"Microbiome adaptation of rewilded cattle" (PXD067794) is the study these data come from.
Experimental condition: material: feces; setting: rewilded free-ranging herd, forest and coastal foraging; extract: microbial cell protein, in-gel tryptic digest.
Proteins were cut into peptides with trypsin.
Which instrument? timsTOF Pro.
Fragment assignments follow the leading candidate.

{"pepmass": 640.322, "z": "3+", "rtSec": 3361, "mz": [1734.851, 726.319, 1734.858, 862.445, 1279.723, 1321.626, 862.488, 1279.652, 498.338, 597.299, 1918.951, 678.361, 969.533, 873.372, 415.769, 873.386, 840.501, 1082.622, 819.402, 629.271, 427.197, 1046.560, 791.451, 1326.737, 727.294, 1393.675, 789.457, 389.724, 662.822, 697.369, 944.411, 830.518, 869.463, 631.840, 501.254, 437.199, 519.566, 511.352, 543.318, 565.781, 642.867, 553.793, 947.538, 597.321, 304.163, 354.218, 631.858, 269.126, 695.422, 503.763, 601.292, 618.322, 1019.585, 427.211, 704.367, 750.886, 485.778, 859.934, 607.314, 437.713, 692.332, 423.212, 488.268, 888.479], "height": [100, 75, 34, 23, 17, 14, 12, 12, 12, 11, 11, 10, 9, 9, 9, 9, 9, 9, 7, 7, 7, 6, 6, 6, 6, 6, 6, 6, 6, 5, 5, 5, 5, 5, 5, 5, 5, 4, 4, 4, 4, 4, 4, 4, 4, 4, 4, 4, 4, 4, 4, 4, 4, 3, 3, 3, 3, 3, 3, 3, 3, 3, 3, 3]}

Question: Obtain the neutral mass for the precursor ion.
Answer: 1917.944 Da, i.e. (m/z − 1.00728) × 3.

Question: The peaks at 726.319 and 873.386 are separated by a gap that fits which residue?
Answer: They sit 147.067 apart, and that matches phenylalanine (F) (residue mass 147.068).

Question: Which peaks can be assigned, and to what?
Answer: [(427.211, "y3 +HDR"), (629.271, "y5 +SD"), (726.319, "y6 +P"), (873.386, "y7 +F"), (437.199, "y7++"), (944.411, "y8 +A"), (1393.675, "y13"), (819.402, "y15++ +PF"), (1734.858, "y16 +P"), (597.299, "b6"), (862.445, "b9 +PPA"), (1046.560, "b11 +LA"), (1918.951, "precursor")]

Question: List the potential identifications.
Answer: {"SPPPFAPPALAFPSDHDR": "confident"}

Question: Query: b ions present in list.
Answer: b6, b9 and b11.

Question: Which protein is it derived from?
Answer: Bactericidal permeability-increasing protein (BPI, P17453), residues 261 to 278.